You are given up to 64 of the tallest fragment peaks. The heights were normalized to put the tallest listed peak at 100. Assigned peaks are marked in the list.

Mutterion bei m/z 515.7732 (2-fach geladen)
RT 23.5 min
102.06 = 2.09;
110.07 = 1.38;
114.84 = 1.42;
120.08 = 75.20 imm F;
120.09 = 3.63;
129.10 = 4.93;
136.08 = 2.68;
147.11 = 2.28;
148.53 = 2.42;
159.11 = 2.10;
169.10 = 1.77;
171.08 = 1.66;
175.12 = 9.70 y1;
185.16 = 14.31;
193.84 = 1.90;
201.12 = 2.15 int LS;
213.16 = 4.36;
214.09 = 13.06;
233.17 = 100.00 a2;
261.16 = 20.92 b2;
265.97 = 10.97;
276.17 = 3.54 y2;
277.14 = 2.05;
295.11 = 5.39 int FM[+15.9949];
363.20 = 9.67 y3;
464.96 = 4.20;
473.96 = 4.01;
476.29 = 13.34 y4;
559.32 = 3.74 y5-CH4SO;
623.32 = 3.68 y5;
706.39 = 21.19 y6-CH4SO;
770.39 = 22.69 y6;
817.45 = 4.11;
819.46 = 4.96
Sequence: FLFM[+15.9949]LSTR (50%) / FIFM[+15.9949]LSTR (50%)
Mass alone cannot separate the I and L versions.
Neutral mass: 1029.532 Da

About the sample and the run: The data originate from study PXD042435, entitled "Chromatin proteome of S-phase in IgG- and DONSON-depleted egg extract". The specimen is from Xenopus laevis. Conditions of this sample: material: egg extract replicating chromatin; fraction: band 05. The digesting enzyme was trypsin. Measurements were performed with Orbitrap Fusion Lumos as the instrument.